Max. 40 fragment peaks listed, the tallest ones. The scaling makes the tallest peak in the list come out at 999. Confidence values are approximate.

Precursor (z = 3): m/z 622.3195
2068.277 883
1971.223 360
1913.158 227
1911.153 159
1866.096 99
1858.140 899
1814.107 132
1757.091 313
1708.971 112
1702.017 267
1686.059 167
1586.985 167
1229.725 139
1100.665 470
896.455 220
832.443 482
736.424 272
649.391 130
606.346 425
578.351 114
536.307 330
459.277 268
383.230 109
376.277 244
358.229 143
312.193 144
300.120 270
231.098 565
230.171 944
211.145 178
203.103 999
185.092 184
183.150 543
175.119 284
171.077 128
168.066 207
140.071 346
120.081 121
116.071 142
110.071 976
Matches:
- (+229.16)-QTFPEHC(+57.02)SLC(+57.02)K(+229.16) (99%)
Modifications: a TMT 6/10/11-plex tag on the N-terminus, carbamidomethylation on C7, carbamidomethylation on C10 and a TMT 6/10/11-plex tag on K11 | Formula: C75[13C]8H131N19[15N]2O23S2 | Mass error: -0.6 ppm | Matched intensity: 35% | Backbone bonds with an ion: 9 of 10 | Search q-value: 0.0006 | Source protein: General transcription factor 3C polypeptide 4 (GTF3C4, Q9UKN8) | Residues: 741-751 | Species: Homo sapiens
Annotation: y1 376.277, y2 536.307, y3 649.391, y4 736.424, y5 896.455, b1 358.229, b2 459.277, b3 606.346, b5 832.443, a3 578.351, H immonium 110.071, F immonium 120.081, whole tag 230.171

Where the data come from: The sample was sourced from Homo sapiens. Recorded for this sample: strain: iPSC line with NKX2-1 GFP and SFTPC tdTomato reporters; material: iPSC-derived alveolar epithelial type 2 cells; genotype: doxycycline-inducible KRAS G12D in AAVS1; extract: whole proteome; tmt mix: doxycycline vs vehicle. The protease used was trypsin. The peptides were measured on Q Exactive HF-X. Multiply charged fragments may be listed at their singly charged m/z, since the data were charge-deconvoluted.